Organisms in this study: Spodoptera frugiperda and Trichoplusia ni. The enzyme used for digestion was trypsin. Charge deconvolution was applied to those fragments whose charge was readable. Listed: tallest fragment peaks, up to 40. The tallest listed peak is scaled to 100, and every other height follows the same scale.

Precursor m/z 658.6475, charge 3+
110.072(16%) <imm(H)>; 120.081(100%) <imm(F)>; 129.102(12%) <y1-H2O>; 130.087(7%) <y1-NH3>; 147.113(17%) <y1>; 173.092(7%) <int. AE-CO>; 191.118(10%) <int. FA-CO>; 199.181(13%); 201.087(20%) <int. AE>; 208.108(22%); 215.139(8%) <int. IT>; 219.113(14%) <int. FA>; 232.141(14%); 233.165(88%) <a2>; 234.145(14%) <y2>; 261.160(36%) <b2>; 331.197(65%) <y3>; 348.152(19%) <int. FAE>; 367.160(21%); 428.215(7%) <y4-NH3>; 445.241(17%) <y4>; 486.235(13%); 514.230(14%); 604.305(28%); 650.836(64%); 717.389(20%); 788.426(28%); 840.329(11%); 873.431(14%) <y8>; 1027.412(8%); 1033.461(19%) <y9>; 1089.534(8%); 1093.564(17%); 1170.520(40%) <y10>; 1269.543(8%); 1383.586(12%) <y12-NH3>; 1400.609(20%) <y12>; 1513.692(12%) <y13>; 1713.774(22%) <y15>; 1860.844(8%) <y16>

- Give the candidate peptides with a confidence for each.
  IFAEITEHC[Carbamidomethyl]GELENPSK
Probability: 0.99

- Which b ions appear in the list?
  b2.

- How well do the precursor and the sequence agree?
  The calculated value is m/z 658.6473, and the resulting error is +0.3 ppm.

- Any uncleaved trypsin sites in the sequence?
  Missed cleavages: none.

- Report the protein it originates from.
  SFRICE_029007 (SFRICE_029007, A0A2H1X5T0, Spodoptera frugiperda), residues 300 to 316 (shared; other genes: 1).